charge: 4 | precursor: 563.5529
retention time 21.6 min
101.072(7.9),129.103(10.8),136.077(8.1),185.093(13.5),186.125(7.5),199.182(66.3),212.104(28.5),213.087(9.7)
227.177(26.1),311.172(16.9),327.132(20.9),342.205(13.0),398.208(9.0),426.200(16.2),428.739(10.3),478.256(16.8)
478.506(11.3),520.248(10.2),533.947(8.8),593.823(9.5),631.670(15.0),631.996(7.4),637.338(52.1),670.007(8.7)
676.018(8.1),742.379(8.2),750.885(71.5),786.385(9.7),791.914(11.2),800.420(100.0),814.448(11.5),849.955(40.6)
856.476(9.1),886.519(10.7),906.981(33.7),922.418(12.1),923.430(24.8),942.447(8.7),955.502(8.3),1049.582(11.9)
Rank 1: ILDPNVVGQEHYEVARGVQK
Estimated confidence: 0.90
Chemical formula: C99H159N29O31
Intensity explained: 81%
Backbone bonds with an ion: 9 of 19
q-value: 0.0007
From protein: ATP synthase subunit beta (atpD, A0A1M6HP77)
Protein positions: 346-365
Residues whose order the peaks leave open: G8-E10, E13-K20
Marked peaks: 886.519 is y8; 1049.582 is y9; 593.823 is y10²⁺; 750.885 is y13²⁺; 800.420 is y14²⁺; 533.947 is y14³⁺; 849.955 is y15²⁺; 906.981 is y16²⁺; 955.502 is y17²⁺; 637.338 is y17³⁺; 478.256 is y17⁴⁺; 227.177 is b2; 342.205 is b3; 129.103 is y1-H2O; 742.379 is y13-NH3²⁺; 791.914 is y14-NH3²⁺; 199.182 is a2; 185.093 is DP-CO internal; 212.104 is PN internal; 213.087 is DP internal; 311.172 is PNV internal; 327.132 is DPN internal; 426.200 is DPNV internal; 101.072 is Imm-Q; 136.077 is Imm-Y; 478.506 is y17⁴⁺ iso1

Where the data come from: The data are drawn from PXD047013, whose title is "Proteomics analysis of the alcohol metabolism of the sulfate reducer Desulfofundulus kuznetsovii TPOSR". Sampled organism(s): Desulfofundulus sp. TPOSR. Sample details: strain: TPOSR (DSM 110707); genome: GCF_011393055.1; material: cells; treatment: methanol (20 mM) as electron donor; time: mid-exponential phase. The proteins were cleaved with trypsin. For these measurements the instrument was Orbitrap Exploris 480 and fragmentation was done by HCD.